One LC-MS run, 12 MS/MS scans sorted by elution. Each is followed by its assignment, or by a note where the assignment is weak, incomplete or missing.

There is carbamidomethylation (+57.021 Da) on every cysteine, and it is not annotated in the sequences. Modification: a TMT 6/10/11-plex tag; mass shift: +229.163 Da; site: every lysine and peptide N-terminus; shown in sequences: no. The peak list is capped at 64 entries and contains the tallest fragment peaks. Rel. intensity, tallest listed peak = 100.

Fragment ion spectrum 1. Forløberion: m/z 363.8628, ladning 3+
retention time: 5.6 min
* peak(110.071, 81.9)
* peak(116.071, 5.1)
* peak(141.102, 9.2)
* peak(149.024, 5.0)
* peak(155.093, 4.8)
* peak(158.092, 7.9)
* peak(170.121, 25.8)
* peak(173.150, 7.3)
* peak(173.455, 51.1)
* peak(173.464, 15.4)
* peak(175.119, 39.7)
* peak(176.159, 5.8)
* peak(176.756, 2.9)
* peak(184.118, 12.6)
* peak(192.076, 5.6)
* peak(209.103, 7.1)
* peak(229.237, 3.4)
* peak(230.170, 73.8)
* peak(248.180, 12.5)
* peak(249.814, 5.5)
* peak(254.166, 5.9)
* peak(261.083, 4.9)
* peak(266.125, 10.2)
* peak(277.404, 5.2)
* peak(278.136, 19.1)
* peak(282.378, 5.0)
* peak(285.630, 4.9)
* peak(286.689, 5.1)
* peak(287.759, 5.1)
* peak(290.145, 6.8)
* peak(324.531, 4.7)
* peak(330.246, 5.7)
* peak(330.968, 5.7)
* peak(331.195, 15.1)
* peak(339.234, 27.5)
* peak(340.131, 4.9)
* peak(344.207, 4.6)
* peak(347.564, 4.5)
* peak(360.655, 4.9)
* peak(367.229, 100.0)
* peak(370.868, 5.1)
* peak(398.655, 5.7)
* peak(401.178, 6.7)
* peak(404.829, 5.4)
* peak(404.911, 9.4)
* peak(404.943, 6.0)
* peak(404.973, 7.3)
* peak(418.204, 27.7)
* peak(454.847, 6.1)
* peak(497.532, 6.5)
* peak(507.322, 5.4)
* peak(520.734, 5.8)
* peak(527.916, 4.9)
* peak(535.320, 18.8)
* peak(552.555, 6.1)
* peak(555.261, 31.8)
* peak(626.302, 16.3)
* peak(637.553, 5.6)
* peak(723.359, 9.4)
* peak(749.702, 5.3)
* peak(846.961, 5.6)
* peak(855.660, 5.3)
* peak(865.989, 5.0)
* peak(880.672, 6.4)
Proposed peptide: HPAHQDR
Certainty: 99%
Explained peaks: 110.071 (immonium H), 158.092 (y1-NH3), 175.119 (y1), 184.118 (b1^2), 209.103 (int AH), 230.170 (whole tag), 266.125 (int HQ), 278.136 (y4^2), 290.145 (y2), 339.234 (a1), 367.229 (b1), 401.178 (y3-NH3), 418.204 (y3), 507.322 (a3), 535.320 (b3), 555.261 (y4), 626.302 (y5), 723.359 (y6)

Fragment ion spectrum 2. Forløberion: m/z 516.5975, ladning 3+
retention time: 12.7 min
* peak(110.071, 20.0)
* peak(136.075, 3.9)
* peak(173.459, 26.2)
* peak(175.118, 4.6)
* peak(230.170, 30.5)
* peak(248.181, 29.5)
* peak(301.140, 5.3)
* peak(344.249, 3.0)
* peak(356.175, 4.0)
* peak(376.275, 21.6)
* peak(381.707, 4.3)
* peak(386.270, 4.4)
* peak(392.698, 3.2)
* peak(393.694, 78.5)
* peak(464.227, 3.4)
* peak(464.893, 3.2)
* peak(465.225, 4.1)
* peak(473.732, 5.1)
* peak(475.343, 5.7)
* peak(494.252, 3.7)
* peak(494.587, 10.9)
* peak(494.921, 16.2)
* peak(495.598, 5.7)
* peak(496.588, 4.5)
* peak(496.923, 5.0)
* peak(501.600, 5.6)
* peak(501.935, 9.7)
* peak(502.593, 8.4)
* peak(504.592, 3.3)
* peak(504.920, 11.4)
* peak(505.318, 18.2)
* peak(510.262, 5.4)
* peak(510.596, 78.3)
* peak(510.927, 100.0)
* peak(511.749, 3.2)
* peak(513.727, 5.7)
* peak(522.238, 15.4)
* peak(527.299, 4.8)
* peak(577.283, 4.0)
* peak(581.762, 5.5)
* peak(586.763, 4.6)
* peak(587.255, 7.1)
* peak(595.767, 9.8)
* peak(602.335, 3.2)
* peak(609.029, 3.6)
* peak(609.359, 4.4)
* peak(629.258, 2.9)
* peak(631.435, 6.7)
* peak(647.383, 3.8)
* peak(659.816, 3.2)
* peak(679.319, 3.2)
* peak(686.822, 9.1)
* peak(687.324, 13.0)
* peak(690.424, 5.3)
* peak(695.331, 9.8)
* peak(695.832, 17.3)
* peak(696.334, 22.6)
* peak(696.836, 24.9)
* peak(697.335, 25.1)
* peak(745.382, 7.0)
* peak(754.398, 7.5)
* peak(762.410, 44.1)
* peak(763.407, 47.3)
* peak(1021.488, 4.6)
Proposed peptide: RFNDGSDEK, carrying a sodium ion in place of a proton (+21.982 Da) at an undetermined site
Certainty: 85%
Explained peaks: 230.170 (whole tag), 301.140 (y6^3), 356.175 (y4-H2O^2), 376.275 (y1), 381.707 (b4^2), 386.270 (b1), 393.694 (y5^2), 505.318 (y2), 510.596 (precursor-H2O^3), 510.927 (precursor-NH3^3), 513.727 (b7-NH3^2), 522.238 (b7^2), 581.762 (y8^2), 586.763 (b8^2), 647.383 (b3), 745.382 (b4-NH3), 762.410 (b4)

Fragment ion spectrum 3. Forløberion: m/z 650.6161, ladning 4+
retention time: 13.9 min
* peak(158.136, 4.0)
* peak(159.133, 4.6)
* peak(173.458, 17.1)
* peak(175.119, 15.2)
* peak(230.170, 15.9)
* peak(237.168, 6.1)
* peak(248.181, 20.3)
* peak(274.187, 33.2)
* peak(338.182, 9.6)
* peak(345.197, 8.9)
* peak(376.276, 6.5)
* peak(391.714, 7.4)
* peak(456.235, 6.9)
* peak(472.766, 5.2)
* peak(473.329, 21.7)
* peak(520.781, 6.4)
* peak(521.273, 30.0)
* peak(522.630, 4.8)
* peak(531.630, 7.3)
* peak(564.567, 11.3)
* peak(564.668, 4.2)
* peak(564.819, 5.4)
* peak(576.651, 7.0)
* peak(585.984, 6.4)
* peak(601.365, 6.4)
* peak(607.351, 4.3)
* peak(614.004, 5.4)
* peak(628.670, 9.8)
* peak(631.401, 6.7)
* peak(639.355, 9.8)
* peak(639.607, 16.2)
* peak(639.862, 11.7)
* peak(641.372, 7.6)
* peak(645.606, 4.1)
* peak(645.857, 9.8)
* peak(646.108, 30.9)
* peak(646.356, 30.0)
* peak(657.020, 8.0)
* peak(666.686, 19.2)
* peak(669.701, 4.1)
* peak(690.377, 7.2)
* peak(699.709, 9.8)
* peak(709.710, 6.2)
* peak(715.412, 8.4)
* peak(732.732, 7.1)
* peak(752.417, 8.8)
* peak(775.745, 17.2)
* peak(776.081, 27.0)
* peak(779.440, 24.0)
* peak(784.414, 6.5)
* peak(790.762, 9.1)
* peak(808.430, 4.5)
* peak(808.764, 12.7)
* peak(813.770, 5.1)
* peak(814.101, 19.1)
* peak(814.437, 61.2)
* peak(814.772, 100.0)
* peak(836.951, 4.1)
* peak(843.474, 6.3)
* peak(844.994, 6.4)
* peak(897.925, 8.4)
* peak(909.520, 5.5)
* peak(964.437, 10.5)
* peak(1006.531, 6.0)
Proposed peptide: DKKAEGAATEEEGTPK + a sodium ion in place of a proton (+21.982 Da) (site open)
Certainty: 40%
Explained peaks: 230.170 (whole tag), 237.168 (y2^2), 345.197 (b1), 376.276 (y1), 391.714 (y5^2), 456.235 (y6^2), 473.329 (y2), 564.567 (y15^4), 564.819 (y15^4 13C), 631.401 (y4), 646.108 (precursor-H2O^4), 646.356 (precursor-NH3^4), 657.020 (b12^3), 709.710 (b14^3), 752.417 (y15^3), 844.994 (b10^2), 909.520 (b11^2)

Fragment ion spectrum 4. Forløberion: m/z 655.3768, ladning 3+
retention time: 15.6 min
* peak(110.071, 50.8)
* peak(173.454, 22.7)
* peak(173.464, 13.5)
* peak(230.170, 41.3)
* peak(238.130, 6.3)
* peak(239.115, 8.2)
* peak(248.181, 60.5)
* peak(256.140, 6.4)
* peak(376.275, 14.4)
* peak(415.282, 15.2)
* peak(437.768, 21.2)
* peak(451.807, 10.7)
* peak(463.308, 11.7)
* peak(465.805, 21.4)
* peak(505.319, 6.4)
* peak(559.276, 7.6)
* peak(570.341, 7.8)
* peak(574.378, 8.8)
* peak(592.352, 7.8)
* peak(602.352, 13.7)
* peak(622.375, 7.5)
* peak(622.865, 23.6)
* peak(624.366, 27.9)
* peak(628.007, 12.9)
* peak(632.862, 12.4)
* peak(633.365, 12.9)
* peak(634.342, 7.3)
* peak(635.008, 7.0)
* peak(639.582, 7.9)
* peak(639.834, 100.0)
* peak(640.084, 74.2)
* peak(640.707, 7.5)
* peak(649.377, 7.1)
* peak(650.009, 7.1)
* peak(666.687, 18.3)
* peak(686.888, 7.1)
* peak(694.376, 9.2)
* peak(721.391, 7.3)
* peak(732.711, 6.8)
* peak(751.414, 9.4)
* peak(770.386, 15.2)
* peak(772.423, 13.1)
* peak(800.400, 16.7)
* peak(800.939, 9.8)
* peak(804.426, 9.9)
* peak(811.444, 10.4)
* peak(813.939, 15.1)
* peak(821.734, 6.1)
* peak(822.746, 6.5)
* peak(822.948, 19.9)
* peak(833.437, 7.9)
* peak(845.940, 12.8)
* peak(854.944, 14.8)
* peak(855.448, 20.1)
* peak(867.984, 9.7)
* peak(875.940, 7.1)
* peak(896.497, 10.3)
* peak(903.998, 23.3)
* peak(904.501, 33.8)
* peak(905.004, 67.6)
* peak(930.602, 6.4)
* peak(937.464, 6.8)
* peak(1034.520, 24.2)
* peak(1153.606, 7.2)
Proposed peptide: IKETPSEQ[Deamidated]ESK
Certainty: 99%
Explained peaks: 230.170 (whole tag), 376.275 (y1), 415.282 (b3^2), 463.308 (y2), 465.805 (b4^2), 505.319 (b5-H2O^2), 559.276 (y8-H2O^2), 592.352 (y3), 622.375 (b7^2), 649.377 (precursor-H2O^3), 686.888 (b8^2), 721.391 (y4), 751.414 (b9^2), 811.444 (y10^2), 930.602 (b4), 937.464 (y6), 1034.520 (y7)

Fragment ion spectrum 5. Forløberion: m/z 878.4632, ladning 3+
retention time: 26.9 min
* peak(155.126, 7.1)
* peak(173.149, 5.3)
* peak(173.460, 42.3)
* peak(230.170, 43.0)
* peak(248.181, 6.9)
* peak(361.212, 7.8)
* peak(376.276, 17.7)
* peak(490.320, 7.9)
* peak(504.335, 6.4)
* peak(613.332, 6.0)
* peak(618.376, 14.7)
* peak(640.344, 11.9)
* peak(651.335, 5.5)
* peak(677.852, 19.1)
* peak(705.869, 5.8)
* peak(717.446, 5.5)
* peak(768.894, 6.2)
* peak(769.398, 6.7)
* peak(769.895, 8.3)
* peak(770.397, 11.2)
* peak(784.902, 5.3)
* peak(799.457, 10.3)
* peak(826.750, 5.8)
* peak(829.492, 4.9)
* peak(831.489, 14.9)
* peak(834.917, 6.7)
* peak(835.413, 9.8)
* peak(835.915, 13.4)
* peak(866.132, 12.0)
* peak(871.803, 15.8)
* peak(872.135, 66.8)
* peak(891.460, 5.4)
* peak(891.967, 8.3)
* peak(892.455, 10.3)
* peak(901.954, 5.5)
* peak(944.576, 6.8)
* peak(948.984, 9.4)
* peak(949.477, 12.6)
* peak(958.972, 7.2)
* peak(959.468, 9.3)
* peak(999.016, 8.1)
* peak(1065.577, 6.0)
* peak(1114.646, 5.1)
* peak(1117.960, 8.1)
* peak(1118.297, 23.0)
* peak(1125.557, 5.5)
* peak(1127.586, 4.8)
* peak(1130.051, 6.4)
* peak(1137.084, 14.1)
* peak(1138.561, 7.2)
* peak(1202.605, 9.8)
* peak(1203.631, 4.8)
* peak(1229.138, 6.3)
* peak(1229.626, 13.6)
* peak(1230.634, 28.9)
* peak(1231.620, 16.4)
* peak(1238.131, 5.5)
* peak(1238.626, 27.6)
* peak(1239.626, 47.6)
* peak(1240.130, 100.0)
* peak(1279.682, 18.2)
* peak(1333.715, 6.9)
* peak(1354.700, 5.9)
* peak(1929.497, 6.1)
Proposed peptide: no peptide assigned

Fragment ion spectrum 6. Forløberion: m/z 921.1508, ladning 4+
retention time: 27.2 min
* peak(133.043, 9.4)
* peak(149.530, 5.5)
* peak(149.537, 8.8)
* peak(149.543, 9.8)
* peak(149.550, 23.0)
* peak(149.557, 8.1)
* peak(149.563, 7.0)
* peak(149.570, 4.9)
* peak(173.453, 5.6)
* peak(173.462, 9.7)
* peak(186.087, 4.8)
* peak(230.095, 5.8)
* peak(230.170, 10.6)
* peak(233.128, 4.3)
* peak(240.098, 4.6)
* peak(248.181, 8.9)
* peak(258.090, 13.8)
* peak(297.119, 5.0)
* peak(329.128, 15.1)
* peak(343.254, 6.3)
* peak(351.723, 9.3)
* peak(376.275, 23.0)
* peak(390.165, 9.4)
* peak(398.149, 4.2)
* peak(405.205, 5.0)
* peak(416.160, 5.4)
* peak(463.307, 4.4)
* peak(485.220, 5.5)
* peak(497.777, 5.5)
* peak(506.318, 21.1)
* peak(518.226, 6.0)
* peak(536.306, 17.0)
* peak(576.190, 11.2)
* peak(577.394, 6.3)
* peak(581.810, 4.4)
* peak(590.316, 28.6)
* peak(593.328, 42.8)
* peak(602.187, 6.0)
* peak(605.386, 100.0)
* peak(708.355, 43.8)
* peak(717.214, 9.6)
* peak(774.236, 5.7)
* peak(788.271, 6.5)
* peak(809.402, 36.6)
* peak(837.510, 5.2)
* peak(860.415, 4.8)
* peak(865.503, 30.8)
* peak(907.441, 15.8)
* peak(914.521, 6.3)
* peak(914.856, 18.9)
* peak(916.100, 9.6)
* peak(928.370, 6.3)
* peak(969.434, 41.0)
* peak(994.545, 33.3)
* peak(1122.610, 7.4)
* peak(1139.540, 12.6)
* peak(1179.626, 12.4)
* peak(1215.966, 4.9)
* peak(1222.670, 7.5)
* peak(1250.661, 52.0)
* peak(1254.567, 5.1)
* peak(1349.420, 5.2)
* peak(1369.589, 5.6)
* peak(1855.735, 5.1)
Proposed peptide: LYVPYEQGAPCASCPDNCDDGLCTN[Deamidated]GCK as its M+1 isotope
Certainty: 90%
Explained peaks: 133.043 (immonium C(cam)), 186.087 (int QG), 230.095 (int PC-CO), 230.170 (whole tag), 258.090 (int PC), 329.128 (int APC), 343.254 (b1), 376.275 (y1), 390.165 (int PYE), 405.205 (y5^2), 416.160 (int PCAS), 485.220 (y6^2), 506.318 (b2), 518.226 (int PYEQ), 536.306 (y2), 576.190 (int PCASC), 577.394 (a3), 593.328 (y3), 602.187 (int PDNCD), 605.386 (b3), 708.355 (y4), 717.214 (int PDNCDD), 809.402 (y5), 837.510 (a5), 865.503 (b5), 928.370 (y14^2), 969.434 (y6), 994.545 (b6), 1122.610 (b7), 1139.540 (y8), 1179.626 (b8), 1215.966 (y19^2), 1222.670 (a9), 1250.661 (b9), 1254.567 (y9), 1369.589 (y10), 1855.735 (y14)

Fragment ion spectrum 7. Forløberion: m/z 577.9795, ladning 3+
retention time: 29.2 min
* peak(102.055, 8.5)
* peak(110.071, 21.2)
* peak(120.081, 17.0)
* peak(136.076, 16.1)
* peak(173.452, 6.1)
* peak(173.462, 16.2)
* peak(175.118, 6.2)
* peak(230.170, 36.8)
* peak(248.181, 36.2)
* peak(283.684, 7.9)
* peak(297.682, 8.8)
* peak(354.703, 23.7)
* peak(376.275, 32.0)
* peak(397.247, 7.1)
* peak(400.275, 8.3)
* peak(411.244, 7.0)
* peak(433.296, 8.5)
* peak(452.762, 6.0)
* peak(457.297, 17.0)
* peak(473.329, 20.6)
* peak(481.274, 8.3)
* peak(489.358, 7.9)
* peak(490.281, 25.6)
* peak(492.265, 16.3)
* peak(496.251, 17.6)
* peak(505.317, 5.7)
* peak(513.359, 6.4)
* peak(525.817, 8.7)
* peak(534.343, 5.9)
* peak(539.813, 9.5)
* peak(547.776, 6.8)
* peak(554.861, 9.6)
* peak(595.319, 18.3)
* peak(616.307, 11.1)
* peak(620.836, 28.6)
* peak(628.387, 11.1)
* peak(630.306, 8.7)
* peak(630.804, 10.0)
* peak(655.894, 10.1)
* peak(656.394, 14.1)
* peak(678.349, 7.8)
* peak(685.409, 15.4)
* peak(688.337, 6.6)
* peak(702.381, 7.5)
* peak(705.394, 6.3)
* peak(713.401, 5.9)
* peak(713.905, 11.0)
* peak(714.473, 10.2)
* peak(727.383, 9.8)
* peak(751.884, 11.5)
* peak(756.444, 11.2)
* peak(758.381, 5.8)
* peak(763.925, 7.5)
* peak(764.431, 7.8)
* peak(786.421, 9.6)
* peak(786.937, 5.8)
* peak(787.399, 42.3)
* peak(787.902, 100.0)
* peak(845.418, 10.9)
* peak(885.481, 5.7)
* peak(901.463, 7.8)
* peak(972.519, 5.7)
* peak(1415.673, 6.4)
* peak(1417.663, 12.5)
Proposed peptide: none found

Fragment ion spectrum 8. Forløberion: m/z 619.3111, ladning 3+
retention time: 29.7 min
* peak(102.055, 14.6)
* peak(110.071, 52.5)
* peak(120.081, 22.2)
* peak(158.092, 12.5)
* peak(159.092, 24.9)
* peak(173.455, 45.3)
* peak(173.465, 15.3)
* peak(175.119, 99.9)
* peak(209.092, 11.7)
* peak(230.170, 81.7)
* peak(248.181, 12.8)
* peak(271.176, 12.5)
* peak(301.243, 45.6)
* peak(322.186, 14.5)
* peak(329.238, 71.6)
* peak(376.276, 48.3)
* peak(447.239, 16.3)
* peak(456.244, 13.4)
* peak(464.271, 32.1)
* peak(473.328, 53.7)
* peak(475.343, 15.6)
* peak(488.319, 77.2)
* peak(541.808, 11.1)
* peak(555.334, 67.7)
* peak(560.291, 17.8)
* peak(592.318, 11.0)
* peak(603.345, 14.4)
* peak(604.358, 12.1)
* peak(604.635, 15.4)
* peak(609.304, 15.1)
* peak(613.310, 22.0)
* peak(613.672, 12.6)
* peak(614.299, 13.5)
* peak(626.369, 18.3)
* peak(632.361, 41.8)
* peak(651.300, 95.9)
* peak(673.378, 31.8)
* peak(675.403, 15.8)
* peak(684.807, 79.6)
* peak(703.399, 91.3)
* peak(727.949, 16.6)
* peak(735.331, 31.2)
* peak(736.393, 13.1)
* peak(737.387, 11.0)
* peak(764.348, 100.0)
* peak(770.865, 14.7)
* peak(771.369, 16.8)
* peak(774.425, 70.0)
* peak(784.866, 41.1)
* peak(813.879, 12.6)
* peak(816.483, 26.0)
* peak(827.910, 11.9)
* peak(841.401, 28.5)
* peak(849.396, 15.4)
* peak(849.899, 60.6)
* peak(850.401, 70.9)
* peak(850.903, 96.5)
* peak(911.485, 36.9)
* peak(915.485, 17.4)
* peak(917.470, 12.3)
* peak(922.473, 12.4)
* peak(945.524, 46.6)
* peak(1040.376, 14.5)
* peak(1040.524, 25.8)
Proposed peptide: VPEANSSWMDTVIR with a sodium ion in place of a proton (+21.982 Da) (unlocalised)
Certainty: 40%
Explained peaks: 102.055 (immonium E), 158.092 (y1-NH3), 159.092 (immonium W), 175.119 (y1), 230.170 (whole tag), 271.176 (y2-NH3), 301.243 (a1), 329.238 (b1), 488.319 (y4), 555.334 (b3), 613.310 (precursor-H2O^3), 626.369 (b4), 651.300 (y11^2), 764.348 (y13^2)

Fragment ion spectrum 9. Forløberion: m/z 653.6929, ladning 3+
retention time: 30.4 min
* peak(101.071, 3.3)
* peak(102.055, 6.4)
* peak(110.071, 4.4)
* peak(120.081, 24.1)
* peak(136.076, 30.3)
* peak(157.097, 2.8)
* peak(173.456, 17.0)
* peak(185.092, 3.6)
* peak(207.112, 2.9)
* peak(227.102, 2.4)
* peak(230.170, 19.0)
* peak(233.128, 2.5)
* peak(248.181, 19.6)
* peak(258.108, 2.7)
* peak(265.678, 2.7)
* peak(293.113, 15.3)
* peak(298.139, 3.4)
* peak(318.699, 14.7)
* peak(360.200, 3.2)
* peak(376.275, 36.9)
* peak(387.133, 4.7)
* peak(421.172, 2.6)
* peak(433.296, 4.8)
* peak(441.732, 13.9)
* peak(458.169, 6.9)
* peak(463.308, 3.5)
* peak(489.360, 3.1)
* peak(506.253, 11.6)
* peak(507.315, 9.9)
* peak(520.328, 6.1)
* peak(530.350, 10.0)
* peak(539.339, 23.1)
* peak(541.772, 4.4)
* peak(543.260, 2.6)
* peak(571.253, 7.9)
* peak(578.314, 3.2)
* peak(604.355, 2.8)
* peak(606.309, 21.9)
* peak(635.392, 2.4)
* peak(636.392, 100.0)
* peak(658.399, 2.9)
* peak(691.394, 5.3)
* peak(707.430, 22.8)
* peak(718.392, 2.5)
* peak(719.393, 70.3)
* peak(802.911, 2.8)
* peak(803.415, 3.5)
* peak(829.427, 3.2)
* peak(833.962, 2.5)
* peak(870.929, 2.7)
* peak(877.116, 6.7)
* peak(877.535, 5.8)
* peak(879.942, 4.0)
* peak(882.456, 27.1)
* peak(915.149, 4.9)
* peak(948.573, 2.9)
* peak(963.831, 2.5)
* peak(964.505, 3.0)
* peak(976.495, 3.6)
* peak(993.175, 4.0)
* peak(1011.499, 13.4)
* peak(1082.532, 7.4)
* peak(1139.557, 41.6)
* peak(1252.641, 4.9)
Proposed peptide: DGGFIYEAGLAPYK
Certainty: 99%
Explained peaks: 102.055 (immonium E), 120.081 (immonium F), 136.076 (immonium Y), 230.170 (whole tag), 258.108 (int EAG), 293.113 (int YE), 318.699 (y3^2), 376.275 (y1), 421.172 (int YEAG), 539.339 (y2), 578.314 (a4), 606.309 (b4), 636.392 (y3), 691.394 (a5), 707.430 (y4), 719.393 (b5), 877.535 (y6), 882.456 (b6), 948.573 (y7), 1011.499 (b7), 1082.532 (b8), 1139.557 (b9), 1252.641 (b10)

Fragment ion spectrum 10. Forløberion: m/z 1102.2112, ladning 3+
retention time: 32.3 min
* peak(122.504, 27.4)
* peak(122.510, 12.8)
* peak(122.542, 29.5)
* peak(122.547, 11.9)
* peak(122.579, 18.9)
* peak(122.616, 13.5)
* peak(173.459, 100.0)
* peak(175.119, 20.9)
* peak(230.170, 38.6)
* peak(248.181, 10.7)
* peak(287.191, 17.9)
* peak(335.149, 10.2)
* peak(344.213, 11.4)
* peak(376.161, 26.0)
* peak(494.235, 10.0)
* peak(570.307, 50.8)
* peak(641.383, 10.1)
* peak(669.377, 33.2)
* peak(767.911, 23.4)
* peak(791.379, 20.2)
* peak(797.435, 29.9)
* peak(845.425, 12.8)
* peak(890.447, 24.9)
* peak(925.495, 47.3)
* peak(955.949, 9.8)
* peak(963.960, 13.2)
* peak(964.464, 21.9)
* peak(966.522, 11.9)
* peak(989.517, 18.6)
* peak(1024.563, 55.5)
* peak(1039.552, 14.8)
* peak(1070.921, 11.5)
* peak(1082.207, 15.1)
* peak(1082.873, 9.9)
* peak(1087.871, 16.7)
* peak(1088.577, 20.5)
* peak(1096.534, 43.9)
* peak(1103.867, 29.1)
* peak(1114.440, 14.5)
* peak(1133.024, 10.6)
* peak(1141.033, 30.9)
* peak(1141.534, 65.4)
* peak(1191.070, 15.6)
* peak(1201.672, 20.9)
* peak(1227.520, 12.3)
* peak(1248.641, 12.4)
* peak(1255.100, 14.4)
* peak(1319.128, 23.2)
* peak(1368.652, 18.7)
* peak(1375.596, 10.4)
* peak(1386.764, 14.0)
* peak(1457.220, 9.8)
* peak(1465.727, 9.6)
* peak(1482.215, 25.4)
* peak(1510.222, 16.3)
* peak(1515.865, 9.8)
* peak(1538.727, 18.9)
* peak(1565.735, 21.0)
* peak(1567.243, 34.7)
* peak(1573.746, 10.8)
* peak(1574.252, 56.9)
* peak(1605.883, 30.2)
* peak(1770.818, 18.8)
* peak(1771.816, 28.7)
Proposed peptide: GGPEVQQVPAGERPLWFICSGMGTQW[Dioxidation]R
Certainty: 40%
Explained peaks: 175.119 (y1), 230.170 (whole tag), 287.191 (b1), 344.213 (b2), 376.161 (y2-NH3), 570.307 (b4), 641.383 (a5), 669.377 (b5), 767.911 (b13^2), 797.435 (b6), 925.495 (b7), 963.960 (y15^2), 964.464 (y15^2 13C), 1024.563 (b8), 1039.552 (b17^2), 1096.534 (precursor-NH3^3), 1114.440 (y9), 1141.033 (y19^2), 1141.534 (y19^2 13C), 1227.520 (y10), 1770.818 (y14), 1771.816 (y14 13C)

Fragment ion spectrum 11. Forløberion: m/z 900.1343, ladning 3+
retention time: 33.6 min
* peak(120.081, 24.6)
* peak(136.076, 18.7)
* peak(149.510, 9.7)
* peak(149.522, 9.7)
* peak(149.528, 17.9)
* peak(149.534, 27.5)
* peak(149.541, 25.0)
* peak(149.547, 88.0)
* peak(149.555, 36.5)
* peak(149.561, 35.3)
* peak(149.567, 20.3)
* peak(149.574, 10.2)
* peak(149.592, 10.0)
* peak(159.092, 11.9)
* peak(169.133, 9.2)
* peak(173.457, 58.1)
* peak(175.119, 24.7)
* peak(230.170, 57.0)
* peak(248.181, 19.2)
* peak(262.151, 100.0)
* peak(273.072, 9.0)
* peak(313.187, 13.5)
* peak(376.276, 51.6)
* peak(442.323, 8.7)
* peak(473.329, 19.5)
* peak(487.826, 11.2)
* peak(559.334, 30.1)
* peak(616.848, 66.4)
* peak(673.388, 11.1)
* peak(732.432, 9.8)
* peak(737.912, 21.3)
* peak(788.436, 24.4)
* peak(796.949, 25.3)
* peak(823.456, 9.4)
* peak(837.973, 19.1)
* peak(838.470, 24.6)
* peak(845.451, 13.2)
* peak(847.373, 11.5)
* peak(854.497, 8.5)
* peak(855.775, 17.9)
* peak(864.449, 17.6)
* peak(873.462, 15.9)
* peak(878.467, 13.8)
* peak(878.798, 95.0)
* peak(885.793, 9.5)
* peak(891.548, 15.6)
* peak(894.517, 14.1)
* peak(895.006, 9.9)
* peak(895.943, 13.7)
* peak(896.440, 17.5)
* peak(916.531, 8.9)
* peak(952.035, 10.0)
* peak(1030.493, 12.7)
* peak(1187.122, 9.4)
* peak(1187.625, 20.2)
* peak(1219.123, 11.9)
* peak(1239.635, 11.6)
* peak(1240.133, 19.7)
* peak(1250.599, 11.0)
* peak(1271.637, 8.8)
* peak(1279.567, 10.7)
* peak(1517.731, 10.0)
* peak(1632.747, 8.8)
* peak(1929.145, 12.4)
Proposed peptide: TSNKIDDIETVINM[Oxidation]LCN[Deamidated]SR
Certainty: 80%
Alternative assignments: TSNKIDDIETVIN[Deamidated]M[Oxidation]LCNSR, 15%
Explained peaks, assuming the first: 175.119 (y1), 230.170 (whole tag), 262.151 (y2), 559.334 (b6^2), 616.848 (b7^2), 673.388 (b8^2), 737.912 (b9^2), 788.436 (b10^2), 837.973 (b11^2), 838.470 (b11^2 13C), 847.373 (y7-CH4SO), 878.798 (precursor-CH4SO^3), 894.517 (b12^2), 1219.123 (b17^2), 1517.731 (y13-CH4SO), 1632.747 (y14-CH4SO)

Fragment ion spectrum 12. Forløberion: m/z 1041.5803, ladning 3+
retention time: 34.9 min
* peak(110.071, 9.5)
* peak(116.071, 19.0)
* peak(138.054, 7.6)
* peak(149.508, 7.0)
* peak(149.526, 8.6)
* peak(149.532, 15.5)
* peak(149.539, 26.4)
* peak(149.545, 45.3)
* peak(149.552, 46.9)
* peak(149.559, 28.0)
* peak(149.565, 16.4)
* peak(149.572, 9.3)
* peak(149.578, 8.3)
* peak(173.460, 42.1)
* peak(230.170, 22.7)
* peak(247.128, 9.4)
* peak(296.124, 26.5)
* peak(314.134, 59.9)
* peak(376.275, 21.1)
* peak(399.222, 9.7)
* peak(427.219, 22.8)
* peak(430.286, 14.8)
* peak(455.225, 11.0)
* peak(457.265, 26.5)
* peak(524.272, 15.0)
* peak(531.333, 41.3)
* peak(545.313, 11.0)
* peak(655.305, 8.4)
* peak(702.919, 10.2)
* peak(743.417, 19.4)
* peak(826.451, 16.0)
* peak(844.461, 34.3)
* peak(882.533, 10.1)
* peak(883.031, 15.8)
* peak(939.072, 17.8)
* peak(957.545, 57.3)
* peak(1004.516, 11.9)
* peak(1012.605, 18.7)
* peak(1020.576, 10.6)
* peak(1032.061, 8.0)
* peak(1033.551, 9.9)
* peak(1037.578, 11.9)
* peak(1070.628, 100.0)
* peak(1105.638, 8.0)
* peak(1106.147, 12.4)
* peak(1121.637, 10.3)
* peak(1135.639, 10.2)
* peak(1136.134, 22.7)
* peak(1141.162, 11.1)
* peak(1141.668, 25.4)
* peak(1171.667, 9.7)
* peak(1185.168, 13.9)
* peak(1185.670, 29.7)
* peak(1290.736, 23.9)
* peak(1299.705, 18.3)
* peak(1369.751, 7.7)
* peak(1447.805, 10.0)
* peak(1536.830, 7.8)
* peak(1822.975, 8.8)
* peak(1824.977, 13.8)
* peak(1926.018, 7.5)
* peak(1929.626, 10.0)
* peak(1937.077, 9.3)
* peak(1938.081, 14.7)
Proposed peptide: SLTPDTLLPTQQ[Deamidated]AEVLHPVVPLPTDLP as its M+1 isotope
Certainty: 40%
Alternative assignments: SLTPDTLLPTQ[Deamidated]QAEVLHPVVPLPTDLP as its M+1 isotope, 40%; SLTPDTLLPTQQAEVLHPVVPLPTDLP as its M+2 isotope, 10%
Explained peaks, assuming the first: 110.071 (immonium H), 116.071 (y1), 230.170 (whole tag), 296.124 (int TPD-H2O), 314.134 (int TPD), 427.219 (y4-H2O), 430.286 (b2), 524.272 (y5-H2O), 531.333 (b3), 743.417 (b5), 826.451 (b6-H2O), 844.461 (b6), 957.545 (b7), 1070.628 (b8), 1136.134 (b19^2), 1185.670 (b20^2), 1290.736 (b22^2), 1824.977 (b15), 1938.081 (b16)

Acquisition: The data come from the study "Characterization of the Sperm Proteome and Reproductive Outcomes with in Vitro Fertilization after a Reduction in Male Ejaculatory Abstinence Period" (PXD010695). Origin (species): Homo sapiens. Sample details: material: sperm from semen; clinical group: normal. The sample was digested using trypsin. Mass spectrometer Orbitrap Fusion, fragmentation HCD.